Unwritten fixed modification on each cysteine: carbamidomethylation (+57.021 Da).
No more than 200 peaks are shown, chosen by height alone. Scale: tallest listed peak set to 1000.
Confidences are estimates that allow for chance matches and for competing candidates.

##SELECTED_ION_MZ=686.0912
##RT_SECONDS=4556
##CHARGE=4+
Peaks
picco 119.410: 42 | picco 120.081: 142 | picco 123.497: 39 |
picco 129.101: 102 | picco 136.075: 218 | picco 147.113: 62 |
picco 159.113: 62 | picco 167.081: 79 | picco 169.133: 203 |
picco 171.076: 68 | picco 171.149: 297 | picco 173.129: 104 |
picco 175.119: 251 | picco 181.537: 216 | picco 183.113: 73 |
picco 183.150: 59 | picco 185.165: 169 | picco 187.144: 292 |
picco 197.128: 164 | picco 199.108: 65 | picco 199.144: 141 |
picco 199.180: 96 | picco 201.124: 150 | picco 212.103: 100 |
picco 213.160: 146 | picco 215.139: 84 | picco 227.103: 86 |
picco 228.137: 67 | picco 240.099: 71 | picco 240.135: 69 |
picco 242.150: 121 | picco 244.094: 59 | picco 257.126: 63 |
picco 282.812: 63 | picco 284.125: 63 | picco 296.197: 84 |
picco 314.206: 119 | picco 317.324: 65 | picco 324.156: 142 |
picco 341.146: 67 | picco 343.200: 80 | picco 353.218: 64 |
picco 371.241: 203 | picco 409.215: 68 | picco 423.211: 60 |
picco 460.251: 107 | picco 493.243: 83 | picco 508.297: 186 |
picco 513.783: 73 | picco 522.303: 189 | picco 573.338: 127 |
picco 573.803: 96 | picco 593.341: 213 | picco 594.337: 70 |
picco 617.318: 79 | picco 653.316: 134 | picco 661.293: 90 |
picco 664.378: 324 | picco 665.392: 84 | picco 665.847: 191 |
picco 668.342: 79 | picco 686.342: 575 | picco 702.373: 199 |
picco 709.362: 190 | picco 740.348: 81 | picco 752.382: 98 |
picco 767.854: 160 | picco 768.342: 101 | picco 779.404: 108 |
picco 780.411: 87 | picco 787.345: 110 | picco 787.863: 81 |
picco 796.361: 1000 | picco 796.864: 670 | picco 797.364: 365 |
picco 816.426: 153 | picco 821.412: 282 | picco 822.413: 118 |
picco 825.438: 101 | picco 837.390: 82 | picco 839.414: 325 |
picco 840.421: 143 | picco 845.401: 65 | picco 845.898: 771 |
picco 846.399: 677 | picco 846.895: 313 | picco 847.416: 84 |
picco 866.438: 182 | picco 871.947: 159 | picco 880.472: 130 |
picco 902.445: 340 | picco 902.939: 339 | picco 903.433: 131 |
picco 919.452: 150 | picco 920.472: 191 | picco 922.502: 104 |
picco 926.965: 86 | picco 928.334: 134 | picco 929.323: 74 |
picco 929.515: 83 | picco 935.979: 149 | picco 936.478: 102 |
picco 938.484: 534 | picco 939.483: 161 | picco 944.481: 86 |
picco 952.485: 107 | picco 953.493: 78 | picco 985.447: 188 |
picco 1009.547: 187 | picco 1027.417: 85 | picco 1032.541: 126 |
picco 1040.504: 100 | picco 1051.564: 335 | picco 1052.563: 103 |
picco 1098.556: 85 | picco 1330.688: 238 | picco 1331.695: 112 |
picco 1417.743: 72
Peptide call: none found
Measured neutral mass: 2740.336 Da

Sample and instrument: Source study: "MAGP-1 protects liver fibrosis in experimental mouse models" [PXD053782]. Source species: Mus musculus. Experimental condition: material: liver extracellular matrix scaffold; genotype: wild type (Mfap2+/+ littermate); treatment: carbon tetrachloride (CCl4) injection; time: 8 weeks of CCl4; extract: decellularized insoluble matrix, in-solution digest. The peptides result from digestion with trypsin. Instrument: LTQ Orbitrap Elite; fragmentation: HCD.